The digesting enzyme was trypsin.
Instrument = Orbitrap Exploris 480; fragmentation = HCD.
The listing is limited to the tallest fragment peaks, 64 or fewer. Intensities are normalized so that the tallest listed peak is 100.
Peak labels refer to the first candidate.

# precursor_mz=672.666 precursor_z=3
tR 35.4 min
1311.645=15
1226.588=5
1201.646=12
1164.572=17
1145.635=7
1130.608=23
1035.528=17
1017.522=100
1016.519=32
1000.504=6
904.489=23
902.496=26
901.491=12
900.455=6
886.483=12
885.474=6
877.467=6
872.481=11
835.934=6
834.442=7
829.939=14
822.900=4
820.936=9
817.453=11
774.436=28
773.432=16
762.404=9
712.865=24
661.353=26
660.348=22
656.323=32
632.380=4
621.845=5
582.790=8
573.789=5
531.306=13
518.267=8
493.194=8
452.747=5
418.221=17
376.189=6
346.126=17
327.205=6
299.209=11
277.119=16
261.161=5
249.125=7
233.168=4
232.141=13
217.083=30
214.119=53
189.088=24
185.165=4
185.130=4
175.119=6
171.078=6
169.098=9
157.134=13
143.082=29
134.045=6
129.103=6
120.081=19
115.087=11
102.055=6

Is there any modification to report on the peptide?
No, none.

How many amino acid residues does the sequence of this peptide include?
It has 17 residues.

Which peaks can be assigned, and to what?
- immonium E, 102.055
- immonium F, 120.081
- y1, 175.119
- a2, 189.088
- b2, 217.083
- int EF-CO, 249.125
- int IF, 261.161
- int EF, 277.119
- b3, 346.126
- int EFV, 376.189
- y8++, 452.747
- b4, 493.194
- y9++, 518.267
- y10-H2O++, 573.789
- y10++, 582.790
- y5, 632.380
- y11++, 656.323
- y12++, 712.865
- y13++, 762.404
- y7, 817.453
- y14++, 835.934
- y8-H2O, 886.483
- y15++, 900.455
- y8, 904.489
- y9-H2O, 1017.522
- y9, 1035.528
- y10, 1164.572
- y11, 1311.645

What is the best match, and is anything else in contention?
1) SEEFVIFEMSGQEIKSR - very strong, 99%

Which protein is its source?
Predicted Fe-Mo cluster-binding protein, NifX family (SAMN02745219_02248, A0A1M6I8T3, Desulfofundulus thermosubterraneus), residues 19 to 35.

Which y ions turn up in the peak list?
y1, y5, y7, y8, y9, y10, y11, y12, y13, y14 and y15.